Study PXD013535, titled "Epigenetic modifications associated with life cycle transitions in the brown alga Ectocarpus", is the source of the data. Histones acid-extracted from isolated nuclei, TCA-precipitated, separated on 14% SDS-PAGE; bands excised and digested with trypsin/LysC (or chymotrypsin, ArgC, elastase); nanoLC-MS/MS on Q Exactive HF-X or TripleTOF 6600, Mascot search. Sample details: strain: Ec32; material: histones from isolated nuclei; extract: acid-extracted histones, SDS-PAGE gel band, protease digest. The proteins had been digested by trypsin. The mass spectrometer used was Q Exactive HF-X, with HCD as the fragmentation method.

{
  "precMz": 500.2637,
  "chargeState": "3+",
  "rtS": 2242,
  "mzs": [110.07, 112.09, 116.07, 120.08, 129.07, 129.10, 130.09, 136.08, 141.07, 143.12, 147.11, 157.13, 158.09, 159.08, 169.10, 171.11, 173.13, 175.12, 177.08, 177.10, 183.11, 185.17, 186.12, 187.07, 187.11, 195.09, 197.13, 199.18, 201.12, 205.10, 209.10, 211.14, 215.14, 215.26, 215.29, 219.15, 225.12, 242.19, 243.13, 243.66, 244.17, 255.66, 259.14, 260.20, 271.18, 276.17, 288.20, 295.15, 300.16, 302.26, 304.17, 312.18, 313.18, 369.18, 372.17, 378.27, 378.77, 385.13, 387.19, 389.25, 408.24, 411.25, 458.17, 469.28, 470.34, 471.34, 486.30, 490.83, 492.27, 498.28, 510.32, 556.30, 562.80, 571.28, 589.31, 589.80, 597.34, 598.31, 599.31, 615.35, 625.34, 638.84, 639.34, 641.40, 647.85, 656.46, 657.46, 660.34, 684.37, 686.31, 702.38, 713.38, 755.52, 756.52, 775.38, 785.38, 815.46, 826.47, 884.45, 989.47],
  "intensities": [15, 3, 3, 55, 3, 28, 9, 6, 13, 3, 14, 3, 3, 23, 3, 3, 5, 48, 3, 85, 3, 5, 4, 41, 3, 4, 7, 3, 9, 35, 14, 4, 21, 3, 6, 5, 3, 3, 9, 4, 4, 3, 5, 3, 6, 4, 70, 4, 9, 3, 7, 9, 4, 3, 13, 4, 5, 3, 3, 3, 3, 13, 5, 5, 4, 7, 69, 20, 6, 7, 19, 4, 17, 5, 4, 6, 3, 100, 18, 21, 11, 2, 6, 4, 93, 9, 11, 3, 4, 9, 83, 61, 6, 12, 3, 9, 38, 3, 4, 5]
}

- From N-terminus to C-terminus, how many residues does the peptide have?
  13 residues long.

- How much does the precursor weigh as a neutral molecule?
  1497.769 Da, where the mass equals 3 times (m/z − 1.00728).

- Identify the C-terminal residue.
  Arginine (R).

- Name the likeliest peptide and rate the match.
  GFVAERDVDVVHR
Assignment confidence: high

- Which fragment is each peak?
  m/z 175.12: y1
m/z 411.25: y3
m/z 510.32: y4
m/z 255.66: y4²⁺
m/z 625.34: y5
m/z 498.28: y8²⁺
m/z 562.80: y9²⁺
m/z 598.31: y10²⁺
m/z 647.85: y11²⁺
m/z 205.10: b2
m/z 304.17: b3
m/z 775.38: b7
m/z 989.47: b9
m/z 158.09: y1-NH3
m/z 295.15: y2-NH3
m/z 589.31: y10-H2O²⁺
m/z 589.80: y10-NH3²⁺
m/z 638.84: y11-H2O²⁺
m/z 639.34: y11-NH3²⁺
m/z 177.10: a2
m/z 276.17: a3
m/z 300.16: internal VAE
m/z 110.07: imm(H)
m/z 112.09: imm(R-NH3)
m/z 120.08: imm(F)

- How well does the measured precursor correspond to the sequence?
  With a calculated m/z of 500.2636, the error comes to +0.3 ppm.